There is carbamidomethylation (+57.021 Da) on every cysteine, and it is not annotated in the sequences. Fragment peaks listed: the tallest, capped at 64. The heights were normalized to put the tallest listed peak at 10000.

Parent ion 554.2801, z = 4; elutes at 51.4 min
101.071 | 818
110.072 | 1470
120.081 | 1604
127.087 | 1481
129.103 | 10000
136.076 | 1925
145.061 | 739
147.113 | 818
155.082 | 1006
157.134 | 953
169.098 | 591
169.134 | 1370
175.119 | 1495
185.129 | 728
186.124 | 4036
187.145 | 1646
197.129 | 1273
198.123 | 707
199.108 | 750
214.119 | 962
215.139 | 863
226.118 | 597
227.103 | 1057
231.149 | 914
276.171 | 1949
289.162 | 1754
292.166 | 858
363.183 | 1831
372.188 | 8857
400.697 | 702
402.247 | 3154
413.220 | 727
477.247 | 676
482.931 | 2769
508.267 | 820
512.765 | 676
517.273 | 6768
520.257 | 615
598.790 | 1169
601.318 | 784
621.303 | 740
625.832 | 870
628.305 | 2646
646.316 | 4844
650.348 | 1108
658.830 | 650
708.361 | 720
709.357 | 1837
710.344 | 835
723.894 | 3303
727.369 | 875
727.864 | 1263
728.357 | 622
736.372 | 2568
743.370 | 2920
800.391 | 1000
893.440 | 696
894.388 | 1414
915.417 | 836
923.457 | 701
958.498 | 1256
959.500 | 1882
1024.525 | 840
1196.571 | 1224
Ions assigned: y6 2+ (372.188); y4 (517.273); y5 (646.316); y3 (402.247); y6 (743.370); y5-H2O (628.305); b13 2+ (736.372); b2 (276.171); imm(Y) (136.076); y6-H2O 2+ (363.183); y2 (289.162); imm(F) (120.081); y1 (175.119); internal PG-CO (127.087); imm(H) (110.072); b13-NH3 2+ (727.864); b11 2+ (650.348); internal PE (227.103); internal PG (155.082); y7 (800.391); b13-H2O 2+ (727.369); y8 (915.417); imm(Q) (101.071); internal PE-CO (199.108); b4-NH3 (413.220); y7 2+ (400.697)
Match: KFPGIKHEYQAN[Deamidated]GPEDLNR (99%)
Modified residues: deamidation on N12
Error: +2.1 ppm
Backbone bonds with an ion: 9 of 18
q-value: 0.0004
Source protein: Destrin (Dstn, Q9R0P5)
Protein positions: 127-145
Protein's organism: Mus musculus

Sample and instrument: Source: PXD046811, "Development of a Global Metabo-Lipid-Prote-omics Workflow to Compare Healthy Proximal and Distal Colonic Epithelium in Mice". Source organism: Mus musculus. Sample details: genotype: wild type; health: healthy. The enzyme used for digestion was trypsin. Precursors were fragmented using HCD; instrument: Q Exactive HF-X.